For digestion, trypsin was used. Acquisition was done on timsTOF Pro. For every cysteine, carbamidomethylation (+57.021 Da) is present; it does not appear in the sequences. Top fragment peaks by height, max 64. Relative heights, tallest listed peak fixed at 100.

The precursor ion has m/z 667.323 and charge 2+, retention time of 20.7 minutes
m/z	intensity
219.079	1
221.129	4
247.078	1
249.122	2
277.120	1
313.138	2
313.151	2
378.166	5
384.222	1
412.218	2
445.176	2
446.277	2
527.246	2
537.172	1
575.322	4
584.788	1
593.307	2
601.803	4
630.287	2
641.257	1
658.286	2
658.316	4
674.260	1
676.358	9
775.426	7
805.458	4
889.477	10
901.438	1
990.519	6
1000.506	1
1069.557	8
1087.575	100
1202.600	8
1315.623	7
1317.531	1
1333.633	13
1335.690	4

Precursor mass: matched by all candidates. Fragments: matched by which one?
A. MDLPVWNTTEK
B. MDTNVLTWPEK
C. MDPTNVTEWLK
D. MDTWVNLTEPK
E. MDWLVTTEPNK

C, sequence MDPTNVTEWLK. Matched b and y ions: 4 for A, 4 for B, 12 for C, 4 for D and 4 for E.

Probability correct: 99%
Fragment assignments: 446.277 y3+, 575.322 y4+, 676.358 y5+, 775.426 y6+, 889.477 y7+, 990.519 y8+, 1087.575 y9+, 1202.600 y10+, 601.803 y10++, 247.078 b2+, 445.176 b4+, 658.286 b6+, 1069.557 y9-H2O+, 641.257 b6-NH3+, 219.079 a2+, 630.287 a6+, 658.316 prec-H2O++, 313.151 PTN internal, 412.218 PTNV internal